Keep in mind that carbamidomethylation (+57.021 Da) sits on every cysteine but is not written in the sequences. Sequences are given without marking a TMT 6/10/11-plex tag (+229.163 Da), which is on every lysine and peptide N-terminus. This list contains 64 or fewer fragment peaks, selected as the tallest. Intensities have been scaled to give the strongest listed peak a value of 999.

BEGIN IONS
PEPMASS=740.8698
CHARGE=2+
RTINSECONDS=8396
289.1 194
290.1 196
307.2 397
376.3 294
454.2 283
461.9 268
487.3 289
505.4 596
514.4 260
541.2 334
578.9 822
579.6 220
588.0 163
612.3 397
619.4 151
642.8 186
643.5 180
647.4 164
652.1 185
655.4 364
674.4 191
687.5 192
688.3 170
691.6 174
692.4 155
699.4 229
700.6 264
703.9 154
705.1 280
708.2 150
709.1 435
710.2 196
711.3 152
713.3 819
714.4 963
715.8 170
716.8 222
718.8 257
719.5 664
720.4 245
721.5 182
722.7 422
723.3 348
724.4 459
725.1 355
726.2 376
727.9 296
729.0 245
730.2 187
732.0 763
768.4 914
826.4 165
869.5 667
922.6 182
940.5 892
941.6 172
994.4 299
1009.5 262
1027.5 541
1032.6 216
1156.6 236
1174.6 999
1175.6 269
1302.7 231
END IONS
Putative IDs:
1. ADAPALTASFQC: firm
Modified residues: only the fixed ones; Formula: C61[13C]4H102N15[15N]O21S; Intensity explained: 45%; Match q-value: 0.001; Source protein: Intermembrane lipid transfer protein VPS13C (Vps13c, Q8BX70); Residues: 2118-2129; Species: Mus musculus; Observed mass: 1479.725 Da; Order not fixed by the main ion series: A1-A3, P4-A5
Explained peaks: 289.1 (y2-H2O); 290.1 (y2-NH3); 307.2 (y2); 454.2 (y3); 487.3 (b3); 541.2 (y4); 612.3 (y5); 655.4 (b5); 713.3 (y6); 732.0 (precursor-H2O(2+)); 768.4 (b6); 826.4 (y7); 869.5 (b7); 922.6 (b8-H2O); 940.5 (b8); 941.6 (b8+i); 994.4 (y9); 1009.5 (b9-H2O); 1027.5 (b9); 1156.6 (b10-H2O); 1174.6 (b10); 1175.6 (b10+i); 1302.7 (b11)

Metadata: The sample was taken from Mus musculus. Digestion enzyme: trypsin. The instrument in this experiment was Orbitrap Fusion Lumos; ions were fragmented by CID. The fragment scans are low resolution (about ±0.5 m/z).